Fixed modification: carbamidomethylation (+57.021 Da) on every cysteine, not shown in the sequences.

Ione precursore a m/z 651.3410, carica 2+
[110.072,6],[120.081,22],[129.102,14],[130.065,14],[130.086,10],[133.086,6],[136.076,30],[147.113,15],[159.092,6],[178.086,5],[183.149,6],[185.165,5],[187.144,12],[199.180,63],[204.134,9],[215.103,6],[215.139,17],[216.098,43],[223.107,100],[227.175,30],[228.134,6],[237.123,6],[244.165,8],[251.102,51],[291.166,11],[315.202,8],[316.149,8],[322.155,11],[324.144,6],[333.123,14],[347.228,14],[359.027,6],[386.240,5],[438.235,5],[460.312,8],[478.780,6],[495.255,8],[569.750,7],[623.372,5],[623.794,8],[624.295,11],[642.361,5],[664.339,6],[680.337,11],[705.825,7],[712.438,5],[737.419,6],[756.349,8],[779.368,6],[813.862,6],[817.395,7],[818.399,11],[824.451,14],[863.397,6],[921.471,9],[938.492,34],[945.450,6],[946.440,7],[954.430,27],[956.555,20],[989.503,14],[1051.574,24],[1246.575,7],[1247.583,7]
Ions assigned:
147.113	y1 +K
347.228	y3 +SL
460.312	y4 +L
623.372	y5 +Y
737.419	y6 +N
824.451	y7 +S
938.492	y8 +N
1051.574	y9 +I
251.102	b2 +SY
129.102	y1-H2O
130.086	y1-NH3
921.471	y8-NH3
223.107	a2
136.076	imm(Y)
Proposed peptide: SYINSNYLSLK
Posterior probability: 99%
Elemental formula: C59H92N14O19 | Theoretical neutral mass: 1300.6663 Da | Matched intensity: 38% | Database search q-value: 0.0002 | From protein: NADH:ubiquinone oxidoreductase NDUFA2/B8 subunit (A0A0F7SXE0) | Protein's organism: Phaffia rhodozyma | Measured neutral mass: 1300.667 Da
Further peaks fit a co-eluting peptide: IIVDTYGGWGAHGGGAFSGK, charge 3, m/z 650.66; its peaks: y2 204.134, b2 227.175, y3 291.166, y4 438.235, y8 680.337, y9 817.395, y11 945.450

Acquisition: This sample is of Phaffia rhodozyma origin. Sample conditions: strain: CBS 6938; material: cells; time: 12 h culture; extract: K-ε-GG ubiquitin remnant peptide enrichment. Protein digestion was performed with trypsin. Peptides were fragmented with HCD and the spectra were recorded on Q Exactive HF-X.